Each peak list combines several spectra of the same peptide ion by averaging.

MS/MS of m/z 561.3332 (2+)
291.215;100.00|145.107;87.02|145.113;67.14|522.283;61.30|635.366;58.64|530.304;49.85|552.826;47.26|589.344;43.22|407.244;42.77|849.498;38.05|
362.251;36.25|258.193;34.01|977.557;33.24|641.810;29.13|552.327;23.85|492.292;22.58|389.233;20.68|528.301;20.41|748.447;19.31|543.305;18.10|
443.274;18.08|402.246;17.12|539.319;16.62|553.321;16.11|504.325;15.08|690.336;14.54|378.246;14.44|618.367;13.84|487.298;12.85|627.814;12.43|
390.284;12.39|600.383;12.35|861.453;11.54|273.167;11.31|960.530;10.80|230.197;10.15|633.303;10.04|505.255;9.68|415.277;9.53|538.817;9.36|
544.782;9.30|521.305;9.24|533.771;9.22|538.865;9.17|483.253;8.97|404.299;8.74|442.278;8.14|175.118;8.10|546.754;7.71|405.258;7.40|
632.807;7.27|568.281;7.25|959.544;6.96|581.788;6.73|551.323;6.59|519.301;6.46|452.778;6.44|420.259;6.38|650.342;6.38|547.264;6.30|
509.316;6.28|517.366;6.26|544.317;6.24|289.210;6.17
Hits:
#1 (itraq4)-QTILC(cam)AK(itraq4) 99%
Modified residues: an iTRAQ 4-plex tag on the N-terminus, carbamidomethylation on C5 and an iTRAQ 4-plex tag on K7; Share of listed intensity explained: 37%; Cleavages seen: 6 of 6
Annotation:
291.215;100.00 = y(1)|145.107;87.02 = whole tag|145.113;67.14 = ?|522.283;61.30 = y(3)|635.366;58.64 = y(4)|530.304;49.85 = ?|552.826;47.26 = ?|589.344;43.22 = ?|407.244;42.77 = ?|849.498;38.05 = y(6)|
362.251;36.25 = y(2)|258.193;34.01 = ?|977.557;33.24 = ?|641.810;29.13 = ?|552.327;23.85 = parent-H2O++|492.292;22.58 = ?|389.233;20.68 = ?|528.301;20.41 = ?|748.447;19.31 = y(5)|543.305;18.10 = ?|
443.274;18.08 = ?|402.246;17.12 = ?|539.319;16.62 = ?|553.321;16.11 = ?|504.325;15.08 = ?|690.336;14.54 = ?|378.246;14.44 = ?|618.367;13.84 = ?|487.298;12.85 = b(3)|627.814;12.43 = ?|
390.284;12.39 = ?|600.383;12.35 = b(4)|861.453;11.54 = ?|273.167;11.31 = b(1)|960.530;10.80 = ?|230.197;10.15 = ?|633.303;10.04 = ?|505.255;9.68 = y(3)-NH3|415.277;9.53 = ?|538.817;9.36 = ?|
544.782;9.30 = ?|521.305;9.24 = ?|533.771;9.22 = ?|538.865;9.17 = ?|483.253;8.97 = ?|404.299;8.74 = ?|442.278;8.14 = ?|175.118;8.10 = ?|546.754;7.71 = ?|405.258;7.40 = ?|
632.807;7.27 = ?|568.281;7.25 = ?|959.544;6.96 = ?|581.788;6.73 = ?|551.323;6.59 = ?|519.301;6.46 = ?|452.778;6.44 = ?|420.259;6.38 = ?|650.342;6.38 = ?|547.264;6.30 = ?|
509.316;6.28 = ?|517.366;6.26 = ?|544.317;6.24 = ?|289.210;6.17 = ?

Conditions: This one is from Plasmodium falciparum. Ions fragmented via HCD.